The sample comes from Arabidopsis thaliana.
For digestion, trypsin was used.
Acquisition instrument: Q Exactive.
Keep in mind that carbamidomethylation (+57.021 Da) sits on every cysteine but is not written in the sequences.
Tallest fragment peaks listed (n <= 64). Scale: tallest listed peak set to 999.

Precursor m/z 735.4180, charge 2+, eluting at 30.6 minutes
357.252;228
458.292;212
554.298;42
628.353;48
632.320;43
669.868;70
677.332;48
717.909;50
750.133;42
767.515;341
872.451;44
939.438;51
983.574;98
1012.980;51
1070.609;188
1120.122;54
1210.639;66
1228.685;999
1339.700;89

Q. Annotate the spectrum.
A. y3 +PLK (357.25), y4 +T (458.29), y7 +PVI (767.52), y9 +TD (983.57), y10 +S (1070.61), y12 +GT (1228.69), b12 (1210.64), y13-NH3 (1339.70), y13-H2O^2+ (669.87)

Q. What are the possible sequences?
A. IQGTSTDPVITPLK
Match confidence: 99%

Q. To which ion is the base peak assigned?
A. m/z 1228.685 is due to y12, that is, the last 12 residues (GTSTDPVITPLK), charge 1+.

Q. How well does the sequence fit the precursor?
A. The calculated m/z equals 735.4141; accordingly, the error equals +5.3 ppm.

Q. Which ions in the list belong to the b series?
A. b12.